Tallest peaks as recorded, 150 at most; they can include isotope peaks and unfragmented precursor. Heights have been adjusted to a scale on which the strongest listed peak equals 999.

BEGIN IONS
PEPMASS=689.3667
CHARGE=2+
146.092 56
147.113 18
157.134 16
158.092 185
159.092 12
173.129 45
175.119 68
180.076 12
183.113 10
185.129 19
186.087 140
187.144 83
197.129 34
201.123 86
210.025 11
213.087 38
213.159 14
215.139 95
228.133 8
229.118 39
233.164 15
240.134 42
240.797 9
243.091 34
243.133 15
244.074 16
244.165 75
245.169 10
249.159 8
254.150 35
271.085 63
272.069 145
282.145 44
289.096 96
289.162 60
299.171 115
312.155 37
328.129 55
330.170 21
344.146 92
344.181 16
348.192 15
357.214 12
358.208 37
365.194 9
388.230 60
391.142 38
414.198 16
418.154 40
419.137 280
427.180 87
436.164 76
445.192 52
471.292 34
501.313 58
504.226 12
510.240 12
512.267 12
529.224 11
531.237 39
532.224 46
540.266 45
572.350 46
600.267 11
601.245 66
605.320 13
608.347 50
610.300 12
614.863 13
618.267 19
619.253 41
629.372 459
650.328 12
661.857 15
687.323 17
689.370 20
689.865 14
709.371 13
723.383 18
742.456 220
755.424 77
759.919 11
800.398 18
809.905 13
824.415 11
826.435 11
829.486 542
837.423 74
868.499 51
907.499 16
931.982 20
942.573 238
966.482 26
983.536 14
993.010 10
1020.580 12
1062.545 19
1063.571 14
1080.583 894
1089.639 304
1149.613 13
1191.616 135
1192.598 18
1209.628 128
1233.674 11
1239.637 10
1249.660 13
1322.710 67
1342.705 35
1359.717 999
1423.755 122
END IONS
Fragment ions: y1+ +R = 175.12 | y2+ +N = 289.16 | y3+ +V = 388.23 | y4+ +L = 501.31 | y5+ +A = 572.35 | y6+ +G = 629.37 | y7+ +L = 742.46 | y8+ +S = 829.49 | y9+ +L = 942.57 | y10+ +F = 1089.64 | y11+ +C(+57.02) = 1249.66 | b2+ +QC(+57.02) = 289.10 | b3+ +F = 436.16 | y1-NH3+ = 158.09 | b2-H2O+ = 271.09 | b2-NH3+ = 272.07 | b3-H2O+ = 418.15 | b3-NH3+ = 419.14 | b4-H2O+ = 531.24 | b4-NH3+ = 532.22 | b5-H2O+ = 618.27 | b5-NH3+ = 619.25 | precursor++ = 689.37 | FLS internal = 348.19 | precursor++ isotope = 689.87
Call: QC(+57.02)FLSLGALVNR, 0.99
Modifications: carbamidomethylation on C2; Molecular formula: C60H100N18O17S; Calculated mass: 1376.7235 Da; Explained intensity: 40%; Cleavages seen: 11 of 11; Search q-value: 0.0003; Stretches of unproven order: none

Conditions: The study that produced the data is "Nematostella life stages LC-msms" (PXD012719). Organism: Nematostella vectensis. Proteins were proteolysed with trypsin. Data acquired on Q Exactive. Fragment m/z values are singly charged equivalents where a charge could be assigned, and as recorded otherwise.